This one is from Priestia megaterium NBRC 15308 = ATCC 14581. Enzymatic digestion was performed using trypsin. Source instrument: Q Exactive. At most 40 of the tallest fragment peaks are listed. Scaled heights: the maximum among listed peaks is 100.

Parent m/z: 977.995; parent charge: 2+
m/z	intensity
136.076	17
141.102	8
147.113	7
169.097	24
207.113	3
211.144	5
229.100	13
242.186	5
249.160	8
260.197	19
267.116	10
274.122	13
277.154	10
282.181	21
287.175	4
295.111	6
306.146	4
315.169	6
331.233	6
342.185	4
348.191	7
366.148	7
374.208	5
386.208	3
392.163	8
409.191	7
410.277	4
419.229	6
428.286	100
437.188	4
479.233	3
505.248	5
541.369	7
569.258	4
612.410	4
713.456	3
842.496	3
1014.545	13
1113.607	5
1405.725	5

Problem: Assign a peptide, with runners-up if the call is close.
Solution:
1. AAMYLYEVGDETALPALK, probability 0.99

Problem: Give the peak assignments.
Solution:
ion	m/z
immonium Y	136.076
internal PA-CO	141.102
y1	147.113
internal PA	169.097
internal LP	211.144
y2-H2O	242.186
internal YL-CO	249.160
y2	260.197
internal MY-CO	267.116
b3	274.122
internal YL	277.154
internal ALP	282.181
internal MY	295.111
y3	331.233
internal AMY	366.148
a4	409.191
y4-H2O	410.277
y4	428.286
b4	437.188
internal AMYL	479.233
y5	541.369
internal YLYE	569.258
y6	612.410
y7	713.456
y8	842.496
y10	1014.545
y11	1113.607
y13	1405.725

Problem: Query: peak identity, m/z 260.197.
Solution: Ion: y2. m/z: 260.197. Corresponds to the last 2 residues (LK), charge 1+.

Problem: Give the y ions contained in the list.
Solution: y1, y2, y3, y4, y5, y6, y7, y8, y10, y11 and y13.

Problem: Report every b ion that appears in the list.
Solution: b3 and b4.